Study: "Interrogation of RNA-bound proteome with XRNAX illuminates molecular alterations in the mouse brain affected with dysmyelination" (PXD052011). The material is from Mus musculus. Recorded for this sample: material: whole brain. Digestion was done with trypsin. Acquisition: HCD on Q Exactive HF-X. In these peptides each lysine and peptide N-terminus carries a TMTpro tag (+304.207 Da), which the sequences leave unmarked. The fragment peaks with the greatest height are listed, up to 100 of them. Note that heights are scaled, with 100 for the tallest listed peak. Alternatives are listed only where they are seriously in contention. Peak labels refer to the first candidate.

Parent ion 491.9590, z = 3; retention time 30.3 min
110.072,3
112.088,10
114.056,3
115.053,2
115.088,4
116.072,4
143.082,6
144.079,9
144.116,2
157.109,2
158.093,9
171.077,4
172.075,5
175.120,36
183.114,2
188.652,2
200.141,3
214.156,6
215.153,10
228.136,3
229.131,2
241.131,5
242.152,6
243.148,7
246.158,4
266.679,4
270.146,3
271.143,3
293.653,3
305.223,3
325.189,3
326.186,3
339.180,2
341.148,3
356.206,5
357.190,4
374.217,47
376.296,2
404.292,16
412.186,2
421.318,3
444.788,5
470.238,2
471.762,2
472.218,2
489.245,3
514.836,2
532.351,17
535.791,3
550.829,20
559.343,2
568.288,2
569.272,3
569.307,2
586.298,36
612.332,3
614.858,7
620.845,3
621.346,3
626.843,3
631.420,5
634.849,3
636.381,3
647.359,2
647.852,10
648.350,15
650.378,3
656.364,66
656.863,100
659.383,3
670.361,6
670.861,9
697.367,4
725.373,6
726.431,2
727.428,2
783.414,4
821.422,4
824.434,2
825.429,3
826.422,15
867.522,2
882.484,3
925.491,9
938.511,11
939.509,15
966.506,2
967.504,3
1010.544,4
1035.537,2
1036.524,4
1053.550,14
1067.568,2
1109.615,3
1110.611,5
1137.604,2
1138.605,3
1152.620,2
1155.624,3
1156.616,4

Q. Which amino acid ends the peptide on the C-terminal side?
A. Arginine (R)

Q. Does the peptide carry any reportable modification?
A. No, there is none to report.

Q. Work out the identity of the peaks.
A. 112.088 is immonium R-NH3 | 157.109 is y1-H2O | 158.093 is y1-NH3 | 175.120 is y1 | 229.131 is y2-NH3 | 246.158 is y2 | 293.653 is y5++ | 341.148 is PDQ internal | 356.206 is y3-H2O | 357.190 is y3-NH3 | 374.217 is y3 | 376.296 is a1 | 404.292 is b1 | 412.186 is PDQA internal | 444.788 is b5++ | 470.238 is TRPD internal | 471.762 is y8++ | 472.218 is y4-NH3 | 489.245 is y4 | 532.351 is b2 | 535.791 is y9++ | 550.829 is b7++ | 568.288 is y5-H2O | 569.272 is y5-NH3 | 586.298 is y5 | 614.858 is b8++ | 631.420 is b3 | 650.378 is b9++ | 725.373 is y6-NH3 | 825.429 is y7-H2O | 826.422 is y7-NH3 | 925.491 is y8-NH3 | 1053.550 is y9-NH3

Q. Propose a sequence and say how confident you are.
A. VQVTRPDQAR (very strong, 99%)

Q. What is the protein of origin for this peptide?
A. Cannabinoid receptor 1 (Cnr1, P47746), residues 328 to 337.

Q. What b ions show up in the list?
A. b1, b2, b3, b5, b7, b8 and b9.

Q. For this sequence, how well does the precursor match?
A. The calculated m/z equals 491.9534; accordingly, the error equals +11.4 ppm.